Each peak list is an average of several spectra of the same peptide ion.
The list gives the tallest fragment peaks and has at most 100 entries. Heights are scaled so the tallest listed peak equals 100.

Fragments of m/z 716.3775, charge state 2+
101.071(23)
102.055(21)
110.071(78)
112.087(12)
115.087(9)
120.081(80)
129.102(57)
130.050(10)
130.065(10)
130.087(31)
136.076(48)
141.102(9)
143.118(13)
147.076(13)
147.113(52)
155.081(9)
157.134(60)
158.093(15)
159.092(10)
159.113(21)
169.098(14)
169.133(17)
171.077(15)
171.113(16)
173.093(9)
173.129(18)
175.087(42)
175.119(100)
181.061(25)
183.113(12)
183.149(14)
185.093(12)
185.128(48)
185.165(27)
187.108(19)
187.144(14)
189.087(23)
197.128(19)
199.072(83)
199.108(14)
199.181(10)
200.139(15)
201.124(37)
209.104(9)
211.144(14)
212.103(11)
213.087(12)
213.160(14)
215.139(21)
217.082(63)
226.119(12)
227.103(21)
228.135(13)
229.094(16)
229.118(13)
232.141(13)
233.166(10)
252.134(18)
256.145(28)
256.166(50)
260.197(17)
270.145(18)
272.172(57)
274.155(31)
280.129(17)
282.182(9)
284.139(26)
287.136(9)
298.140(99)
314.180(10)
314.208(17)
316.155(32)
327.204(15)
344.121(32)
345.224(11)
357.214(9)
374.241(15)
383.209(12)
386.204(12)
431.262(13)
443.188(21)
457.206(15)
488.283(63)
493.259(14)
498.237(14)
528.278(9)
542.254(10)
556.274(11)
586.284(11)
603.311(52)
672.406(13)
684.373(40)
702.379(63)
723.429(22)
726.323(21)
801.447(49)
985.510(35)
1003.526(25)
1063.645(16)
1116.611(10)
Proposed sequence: ESVIW[+15.9949]VVDGGNIK, 99%
Matched intensity: 36%
Source protein: Uncharacterized protein YncE (yncE, P76116)
Stretches of unproven order: E1-S2
Peaks accounted for:
y1 +K: 147.11
y2 +I: 260.20
y3 +N: 374.24
y4 +G: 431.26
y5 +G: 488.28
y6 +D: 603.31
y7 +V: 702.38
y8 +V: 801.45
y9 +W[+15.9949]: 1003.53
y10 +I: 1116.61
b2 +ES: 217.08
y1-18: 129.10
y1-17: 130.09
y3-17: 357.21
y6-17: 586.28
y7-18: 684.37
y9-18: 985.51
y9-18^2: 493.26
b2-18: 199.07
b3-18: 298.14
a1: 102.06
a2: 189.09
int(GGN): 229.09
int(DGGN): 344.12
imm(W): 159.09

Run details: The sample derives from Escherichia coli. Dissociation method: HCD.